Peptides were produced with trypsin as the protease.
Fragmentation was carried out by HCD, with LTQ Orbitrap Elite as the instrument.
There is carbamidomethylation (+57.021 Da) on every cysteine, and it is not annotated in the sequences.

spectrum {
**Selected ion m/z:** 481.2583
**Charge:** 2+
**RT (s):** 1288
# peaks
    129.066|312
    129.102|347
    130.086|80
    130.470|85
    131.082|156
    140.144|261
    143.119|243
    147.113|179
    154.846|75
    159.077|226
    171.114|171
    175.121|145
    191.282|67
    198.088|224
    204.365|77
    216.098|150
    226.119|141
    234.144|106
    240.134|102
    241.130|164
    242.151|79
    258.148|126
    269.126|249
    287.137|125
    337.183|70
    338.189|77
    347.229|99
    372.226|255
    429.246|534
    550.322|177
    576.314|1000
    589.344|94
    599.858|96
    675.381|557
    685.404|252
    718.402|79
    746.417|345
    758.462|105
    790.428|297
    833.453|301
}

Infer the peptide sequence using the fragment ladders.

The precursor at m/z 481.2583, charge 2+, has a neutral mass of 960.502 Da.

Reading from the C-terminal end, the y series starts at water plus a proton (19.018):
y1 147.113: +128.095 = K
y3 372.226: +225.113 = a mass that would fit P + Q
y4 429.246: +57.020 = G
y5 576.314: +147.068 = F
y6 675.381: +99.067 = V
y7 746.417: +71.036 = A
y8 833.453: +87.036 = S
Step from the final y ion to the whole peptide (MH+): 128.06 = a mass that would fit Q, or A + G

b ladder, read from the N-terminal end, beginning with a proton (1.007):
b? 129.066: +128.059 = a mass that would fit Q, or A + G
b? 216.098: +87.032 = S
b? 287.137: +71.039 = A

From these steps alone: (128.059 Da)SAVFG(225.113 Da)K.

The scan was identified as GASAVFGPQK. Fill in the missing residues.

128.059: GA, 128.059 by calculation
225.113: PQ, 225.111 by calculation
Peptide mass: 960.503 Da (calculated).

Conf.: near certain
Fragment ions: y5 576.314 | y6 675.381 | y4 429.246 | y1-H2O 129.102 | y7 746.417 | b2 129.066 | y8 833.453 | y3 372.226 | b4-H2O 269.126 | int(AV-CO) 143.119 | int(AS) 159.077 | b3-H2O 198.088 | y1 147.113 | int(AV) 171.114 | int(AS-CO) 131.082 | b3 216.098 | int(PQ) 226.119 | y2-NH3 258.148 | b4 287.137 | y1-NH3 130.086 | y6²⁺ 338.189